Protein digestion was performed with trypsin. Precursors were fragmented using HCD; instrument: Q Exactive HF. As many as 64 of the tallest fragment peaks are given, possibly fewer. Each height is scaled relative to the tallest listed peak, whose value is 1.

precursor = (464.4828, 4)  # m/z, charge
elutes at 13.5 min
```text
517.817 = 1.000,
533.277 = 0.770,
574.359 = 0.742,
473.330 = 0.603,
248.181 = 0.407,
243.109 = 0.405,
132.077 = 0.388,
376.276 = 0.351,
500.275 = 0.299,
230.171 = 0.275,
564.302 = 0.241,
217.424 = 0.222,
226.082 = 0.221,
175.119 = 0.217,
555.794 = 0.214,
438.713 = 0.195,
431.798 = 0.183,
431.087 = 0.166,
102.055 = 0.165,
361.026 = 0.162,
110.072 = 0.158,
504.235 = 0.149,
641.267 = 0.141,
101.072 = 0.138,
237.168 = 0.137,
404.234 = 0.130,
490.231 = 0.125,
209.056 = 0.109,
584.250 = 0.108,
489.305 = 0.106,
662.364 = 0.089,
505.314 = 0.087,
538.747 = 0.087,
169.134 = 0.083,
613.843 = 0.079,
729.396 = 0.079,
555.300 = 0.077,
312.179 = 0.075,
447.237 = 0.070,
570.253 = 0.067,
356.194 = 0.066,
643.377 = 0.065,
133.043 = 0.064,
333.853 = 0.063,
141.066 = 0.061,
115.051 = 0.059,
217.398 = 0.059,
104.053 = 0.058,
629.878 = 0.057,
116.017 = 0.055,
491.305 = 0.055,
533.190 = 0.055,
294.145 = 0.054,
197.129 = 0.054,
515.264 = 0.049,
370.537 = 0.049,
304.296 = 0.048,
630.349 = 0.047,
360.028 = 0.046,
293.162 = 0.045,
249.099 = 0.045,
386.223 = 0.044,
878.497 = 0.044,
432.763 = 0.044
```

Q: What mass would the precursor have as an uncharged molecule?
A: 1853.902 Da, obtained as 4 × (m/z − 1.00728).

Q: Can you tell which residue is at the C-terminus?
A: That is lysine (K).

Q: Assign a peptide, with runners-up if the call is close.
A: [TMT6plex]-RSEC[Carbamidomethyl]NMC[Carbamidomethyl]NTPK[TMT6plex]
Match confidence: high, 99%
Other possibilities: nothing close

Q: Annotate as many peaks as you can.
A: 376.276 y1+, 473.330 y2+, 237.168 y2++, 438.713 b5++, 504.235 b6++, 584.250 b7++, 641.267 b8++, 293.162 b3-NH3++, 102.055 E immonium, 104.053 M immonium, 133.043 C(cam) immonium, 230.171 tag ion

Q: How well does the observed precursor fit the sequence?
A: The error is +3.7 ppm relative to the theoretical m/z of 464.4811.

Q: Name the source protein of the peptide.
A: Zinc finger Ran-binding domain-containing protein 2 (Zranb2, O35986), residues 82 to 92 (other genes whose proteins hold it: 1).

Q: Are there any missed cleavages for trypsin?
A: Cleavage was missed after R1, for a total of 1.